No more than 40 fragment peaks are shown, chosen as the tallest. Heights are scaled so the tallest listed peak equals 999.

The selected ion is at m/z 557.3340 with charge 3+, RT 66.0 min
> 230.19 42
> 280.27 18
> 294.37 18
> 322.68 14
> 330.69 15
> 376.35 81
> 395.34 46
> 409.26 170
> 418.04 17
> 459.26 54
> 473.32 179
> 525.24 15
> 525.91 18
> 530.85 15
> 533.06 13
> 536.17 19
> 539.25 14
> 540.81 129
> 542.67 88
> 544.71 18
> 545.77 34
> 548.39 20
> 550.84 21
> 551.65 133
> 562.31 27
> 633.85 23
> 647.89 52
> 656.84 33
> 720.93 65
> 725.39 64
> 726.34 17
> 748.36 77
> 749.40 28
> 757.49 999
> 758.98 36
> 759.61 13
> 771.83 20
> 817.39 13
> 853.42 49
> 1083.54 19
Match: [TMT6plex]-K[TMT6plex]TEQYWK[TMT6plex] (high, 99%)
Modifications: a TMT 6/10/11-plex tag on the N-terminus, a TMT 6/10/11-plex tag on K1 and a TMT 6/10/11-plex tag on K7 | Theoretical neutral mass: 1668.9808 Da | Mass error: -0.4 ppm | Backbone bonds with an ion: 5 of 6 | Protein: Uncharacterized protein (PAPYR_9687, A0ABQ8U7T9) | Position in protein: 647-653 | Observed mass: 1668.980 Da
Peak labels:
mz,ion
376.35,y1
409.26,b3++
473.32,b4++
542.67,y6++
545.77,b5-H2O++
551.65,precursor-H2O+++
562.31,y2
647.89,b6++
725.39,y3
726.34,y3 13C
853.42,y4
1083.54,y6

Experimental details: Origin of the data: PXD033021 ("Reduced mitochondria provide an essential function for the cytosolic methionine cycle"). The analysed material came from Paratrimastix pyriformis. The peptides result from digestion with trypsin. Acquisition details: instrument Orbitrap Fusion, fragmentation CID. Low-resolution MS/MS; allow 0.5 m/z on fragment masses.